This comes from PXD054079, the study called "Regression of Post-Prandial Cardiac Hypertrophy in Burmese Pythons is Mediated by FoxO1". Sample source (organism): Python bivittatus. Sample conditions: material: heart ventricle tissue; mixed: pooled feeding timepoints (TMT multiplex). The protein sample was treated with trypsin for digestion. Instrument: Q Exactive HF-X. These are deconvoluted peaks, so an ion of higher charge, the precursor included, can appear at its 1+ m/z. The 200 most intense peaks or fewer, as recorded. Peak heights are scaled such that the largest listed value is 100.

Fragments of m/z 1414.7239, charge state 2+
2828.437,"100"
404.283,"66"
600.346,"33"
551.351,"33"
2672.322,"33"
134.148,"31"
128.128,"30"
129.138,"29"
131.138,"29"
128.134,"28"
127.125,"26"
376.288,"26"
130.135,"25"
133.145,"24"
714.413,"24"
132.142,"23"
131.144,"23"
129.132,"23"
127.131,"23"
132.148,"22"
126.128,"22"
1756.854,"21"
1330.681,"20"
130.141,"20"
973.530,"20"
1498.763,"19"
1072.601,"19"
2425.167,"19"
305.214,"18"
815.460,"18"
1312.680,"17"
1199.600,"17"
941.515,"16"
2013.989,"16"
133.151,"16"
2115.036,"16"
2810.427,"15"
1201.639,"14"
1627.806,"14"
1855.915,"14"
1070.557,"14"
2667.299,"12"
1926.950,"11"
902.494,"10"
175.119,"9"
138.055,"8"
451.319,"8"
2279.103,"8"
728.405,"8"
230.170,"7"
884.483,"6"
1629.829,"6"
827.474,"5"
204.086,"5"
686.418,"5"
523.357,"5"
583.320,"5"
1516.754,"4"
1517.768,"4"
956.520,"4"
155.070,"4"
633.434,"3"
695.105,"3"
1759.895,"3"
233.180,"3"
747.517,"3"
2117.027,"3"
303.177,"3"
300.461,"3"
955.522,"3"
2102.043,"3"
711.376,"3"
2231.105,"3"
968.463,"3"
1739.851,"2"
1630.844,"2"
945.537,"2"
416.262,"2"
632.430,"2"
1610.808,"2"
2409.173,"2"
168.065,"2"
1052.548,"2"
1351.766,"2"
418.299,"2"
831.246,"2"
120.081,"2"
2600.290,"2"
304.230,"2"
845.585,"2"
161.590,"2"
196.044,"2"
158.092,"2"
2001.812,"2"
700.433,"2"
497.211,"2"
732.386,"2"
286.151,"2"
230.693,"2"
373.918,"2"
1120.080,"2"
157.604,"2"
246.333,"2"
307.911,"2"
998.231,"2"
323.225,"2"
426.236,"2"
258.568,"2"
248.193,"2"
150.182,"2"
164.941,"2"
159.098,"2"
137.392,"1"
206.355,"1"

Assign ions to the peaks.
175.119	y1
303.177	y2
416.262	y3
600.346	y5
728.405	y6
827.474	y7
941.515	y8
1070.557	y9
1199.600	y10
1312.680	y11
1498.763	y12
1627.806	y13
1756.854	y14
1855.915	y15
1926.950	y16
2013.989	y17
2115.036	y18
2425.167	y20
404.283	b1
551.351	b2
714.413	b3
815.460	b4
902.494	b5
973.530	b6
1072.601	b7
1201.639	b8
1330.681	b9
1516.754	b10
158.092	y1-NH3
286.151	y2-NH3
583.320	y5-NH3
711.376	y6-NH3
1052.548	y9-H2O
884.483	b5-H2O
955.522	b6-H2O
376.288	a1
523.357	a2
686.418	a3
945.537	a6
2828.437	precursor
426.236	internal QPSL
120.081	imm. F
305.214	cleaved tag
126.128	reporter ion
127.125	reporter ion
127.131	reporter ion
128.128	reporter ion
128.134	reporter ion
129.132	reporter ion
129.138	reporter ion
130.135	reporter ion
130.141	reporter ion
131.138	reporter ion
131.144	reporter ion
132.142	reporter ion
132.148	reporter ion
133.145	reporter ion
133.151	reporter ion
134.148	reporter ion
1517.768	b10 M+1

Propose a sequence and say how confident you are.
- [TMTpro]-VFYTSAVEEWIEENVQPSLQR - 0.99

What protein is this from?
Hexosaminidase D (HEXDC, A0A9F2R5M6), residues 436 to 456.

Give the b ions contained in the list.
b1, b2, b3, b4, b5, b6, b7, b8, b9 and b10.